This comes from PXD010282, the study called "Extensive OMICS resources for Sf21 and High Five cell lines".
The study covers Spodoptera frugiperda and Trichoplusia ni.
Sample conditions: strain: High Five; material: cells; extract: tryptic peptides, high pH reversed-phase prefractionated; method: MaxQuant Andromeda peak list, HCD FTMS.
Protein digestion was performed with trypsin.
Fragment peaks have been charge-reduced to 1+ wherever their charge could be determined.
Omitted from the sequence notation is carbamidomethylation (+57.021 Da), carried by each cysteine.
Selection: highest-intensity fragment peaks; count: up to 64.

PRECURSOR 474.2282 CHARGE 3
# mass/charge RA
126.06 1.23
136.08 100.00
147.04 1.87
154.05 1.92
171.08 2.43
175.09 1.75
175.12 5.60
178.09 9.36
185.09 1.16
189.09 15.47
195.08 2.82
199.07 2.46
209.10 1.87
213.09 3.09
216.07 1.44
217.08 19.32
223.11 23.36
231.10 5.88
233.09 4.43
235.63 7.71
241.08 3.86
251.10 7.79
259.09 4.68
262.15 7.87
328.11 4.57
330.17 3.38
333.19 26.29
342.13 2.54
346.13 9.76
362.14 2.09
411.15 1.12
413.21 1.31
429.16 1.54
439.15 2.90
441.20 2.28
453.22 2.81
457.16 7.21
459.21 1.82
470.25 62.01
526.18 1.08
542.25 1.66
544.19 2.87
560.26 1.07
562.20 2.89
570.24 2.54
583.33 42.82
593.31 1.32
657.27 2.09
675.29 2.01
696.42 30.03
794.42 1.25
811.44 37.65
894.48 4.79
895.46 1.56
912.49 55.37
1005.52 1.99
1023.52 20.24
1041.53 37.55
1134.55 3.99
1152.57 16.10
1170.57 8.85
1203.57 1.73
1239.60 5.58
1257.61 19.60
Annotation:
m/z 175.12: y(1) +R
m/z 262.15: y(2) +S
m/z 333.19: y(3) +A
m/z 470.25: y(4) +H
m/z 235.63: y(4)++
m/z 583.33: y(5) +L
m/z 696.42: y(6) +L
m/z 811.44: y(7) +D
m/z 912.49: y(8) +T
m/z 1041.53: y(9) +E
m/z 1170.57: y(10) +E
m/z 1257.61: y(11) +S
m/z 251.10: b(2) +YS
m/z 453.22: y(4)-NH3
m/z 794.42: y(7)-NH3
m/z 894.48: y(8)-H2O
m/z 895.46: y(8)-NH3
m/z 1023.52: y(9)-H2O
m/z 1152.57: y(10)-H2O
m/z 1239.60: y(11)-H2O
m/z 233.09: b(2)-H2O
m/z 362.14: b(3)-H2O
m/z 223.11: a(2)
m/z 189.09: int(SE-CO)
m/z 199.07: int(SE-H2O)
m/z 209.10: int(HA)
m/z 213.09: int(ET-H2O)
m/z 217.08: int(SE)
m/z 231.10: int(ET)
m/z 241.08: int(EE-H2O)
m/z 259.09: int(EE)
m/z 328.11: int(SEE-H2O)
m/z 330.17: int(TDL)
m/z 346.13: int(SEE)
m/z 459.21: int(ETDL)
m/z 136.08: Y immonium
Match: YSEETDLLHASR (0.99)
Modifications: none
Calculated mass: 1419.6630 Da
Matched intensity: 90%
Backbone bonds with an ion: 11 of 11
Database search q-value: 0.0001
Neutral mass: 1419.663 Da